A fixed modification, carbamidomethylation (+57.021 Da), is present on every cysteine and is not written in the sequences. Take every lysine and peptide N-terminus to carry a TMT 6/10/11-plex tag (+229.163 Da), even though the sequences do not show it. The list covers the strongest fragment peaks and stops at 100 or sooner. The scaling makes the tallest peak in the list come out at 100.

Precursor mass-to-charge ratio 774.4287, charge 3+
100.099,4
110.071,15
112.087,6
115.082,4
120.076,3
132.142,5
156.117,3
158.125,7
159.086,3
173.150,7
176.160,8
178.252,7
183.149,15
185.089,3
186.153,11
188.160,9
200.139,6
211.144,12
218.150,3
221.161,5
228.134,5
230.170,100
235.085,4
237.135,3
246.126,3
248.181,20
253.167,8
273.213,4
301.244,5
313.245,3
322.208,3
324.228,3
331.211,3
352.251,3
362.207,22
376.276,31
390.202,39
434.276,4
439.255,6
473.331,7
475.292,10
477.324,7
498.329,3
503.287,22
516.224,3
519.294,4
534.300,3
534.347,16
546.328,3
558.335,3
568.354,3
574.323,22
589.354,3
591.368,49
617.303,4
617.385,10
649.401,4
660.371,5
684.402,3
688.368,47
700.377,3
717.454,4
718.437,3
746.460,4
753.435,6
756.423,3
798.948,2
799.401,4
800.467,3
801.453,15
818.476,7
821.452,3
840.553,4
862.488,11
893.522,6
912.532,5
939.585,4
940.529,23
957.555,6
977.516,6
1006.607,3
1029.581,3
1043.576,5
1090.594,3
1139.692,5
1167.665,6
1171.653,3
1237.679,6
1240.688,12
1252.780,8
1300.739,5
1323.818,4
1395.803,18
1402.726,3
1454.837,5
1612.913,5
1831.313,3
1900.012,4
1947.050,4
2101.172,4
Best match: CLANLRPLLDSGTM[Oxidation]GTK
Reliability: 99%
Mods: oxidation on M14; Monoisotopic mass: 2320.2649 Da; Precursor mass error: -0.3 ppm; Share of listed intensity explained: 51%; Protein match: Ubiquitin-like modifier-activating enzyme 6 (UBA6, A0AVT1); Measured neutral mass: 2320.264 Da
Fragment annotation: 376.276 y1 +K, 477.324 y2 +T, 534.347 y3 +G, 390.202 b1 +C, 503.287 b2 +L, 574.323 b3 +A, 688.368 b4 +N, 801.453 b5 +L, 957.555 b6 +R, 1395.803 b10, 617.385 y4-CH4SO, 718.437 y5-CH4SO, 862.488 y7-CH4SO, 977.516 y8-CH4SO, 1090.594 y9-CH4SO, 1300.739 y11-CH4SO, 940.529 b6-NH3, 519.294 b7-NH3(2+), 362.207 a1, 475.292 a2, 546.328 a3, 660.371 a4, 324.228 int PLL, 439.255 int PLLD, 112.087 immonium R-NH3, 230.170 whole tag

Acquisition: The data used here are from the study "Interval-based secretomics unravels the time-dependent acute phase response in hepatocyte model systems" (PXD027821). Sample origin: Homo sapiens. Secretomes dried, processed by SP3, digested with trypsin/LysC, TMT-labelled, pooled, high-pH reversed-phase fractionated into 8 fractions; nanoLC C18 50 cm, DDA on Q Exactive Plus or Orbitrap Fusion Lumos. Conditions of this sample: material: secretome (cell culture supernatant). Cleavage enzyme: trypsin.